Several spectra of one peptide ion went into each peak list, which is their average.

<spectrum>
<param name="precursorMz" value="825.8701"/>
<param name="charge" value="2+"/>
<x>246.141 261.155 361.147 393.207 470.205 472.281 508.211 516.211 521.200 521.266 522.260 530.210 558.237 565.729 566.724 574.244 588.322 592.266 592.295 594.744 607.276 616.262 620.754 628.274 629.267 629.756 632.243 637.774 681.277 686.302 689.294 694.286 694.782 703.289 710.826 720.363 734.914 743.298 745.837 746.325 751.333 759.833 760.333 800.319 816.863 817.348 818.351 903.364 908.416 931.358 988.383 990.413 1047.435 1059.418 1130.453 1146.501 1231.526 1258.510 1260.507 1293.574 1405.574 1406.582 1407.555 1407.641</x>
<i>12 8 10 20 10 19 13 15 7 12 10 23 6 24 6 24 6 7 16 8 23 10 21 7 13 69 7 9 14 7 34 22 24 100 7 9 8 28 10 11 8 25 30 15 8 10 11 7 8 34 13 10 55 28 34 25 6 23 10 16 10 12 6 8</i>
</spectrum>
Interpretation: FNHASADGMGAAQFIN [secure]
Mods: none; Cleavages seen: 11 of 15; Order not fixed by the main ion series: F1-A4, S5-A6
Interpreted peaks: {"246.141": "y2", "261.155": "int. FI", "393.207": "y3", "470.205": "b4", "521.200": "b11-H2O 2+", "521.266": "y4", "530.210": "b11 2+", "565.729": "b12 2+", "592.295": "y5", "620.754": "b13-H2O 2+", "628.274": "b6", "629.756": "b13 2+", "686.302": "y14-H2O 2+", "694.286": "b14-H2O 2+", "694.782": "b14-NH3 2+", "703.289": "b14 2+", "720.363": "y7", "743.298": "b7", "759.833": "b15 2+", "760.333": "b15 2+ isotope", "800.319": "b8", "816.863": "p-H2O 2+", "817.348": "p-NH3 2+", "903.364": "a9", "908.416": "y9", "931.358": "b9", "988.383": "b10", "1059.418": "b11", "1130.453": "b12", "1258.510": "b13", "1405.574": "b14", "1406.582": "b14 isotope"}

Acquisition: Species of origin: Zea mays. Precursor fragmentation: CID.